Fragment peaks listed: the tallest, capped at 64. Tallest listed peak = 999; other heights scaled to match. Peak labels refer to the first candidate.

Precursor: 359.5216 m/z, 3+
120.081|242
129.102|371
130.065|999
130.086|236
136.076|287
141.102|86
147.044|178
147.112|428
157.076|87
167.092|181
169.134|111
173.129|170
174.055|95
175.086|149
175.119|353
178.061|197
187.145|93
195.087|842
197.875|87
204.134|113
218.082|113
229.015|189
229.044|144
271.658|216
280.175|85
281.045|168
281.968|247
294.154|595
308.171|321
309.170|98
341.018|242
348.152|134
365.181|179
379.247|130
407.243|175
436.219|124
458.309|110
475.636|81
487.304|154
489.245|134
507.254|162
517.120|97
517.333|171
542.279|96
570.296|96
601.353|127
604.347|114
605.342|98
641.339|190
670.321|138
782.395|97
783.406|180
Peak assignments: a(2) at 129.102; y(1)-NH3 at 130.086; imm. Y at 136.076; y(1) at 147.112; b(3) at 294.154; int GHL at 308.171; y(2)-NH3 at 348.152; y(2) at 365.181; a(4) at 379.247; b(4) at 407.243; y(3) at 436.219; y(8)²⁺ at 489.245; y(4) at 507.254; b(5) at 570.296; b(6) at 641.339; y(5) at 670.321; y(6) at 783.406
Peptide call: VGHLYAAW[Dioxidation]K, 90%
Calculated mass: 1075.5451 Da; Precursor mass error: -2.0 ppm; Share of listed intensity explained: 37%; Cleavages seen: 7 of 8; Order not fixed by the main ion series: G2-H3

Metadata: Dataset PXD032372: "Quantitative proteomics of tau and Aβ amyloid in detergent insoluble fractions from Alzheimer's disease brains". Taxonomy: Homo sapiens. Sample conditions: material: frontal cortex; clinical group: Alzheimer's disease. Digest: trypsin. Run on Orbitrap Eclipse, fragmented with HCD.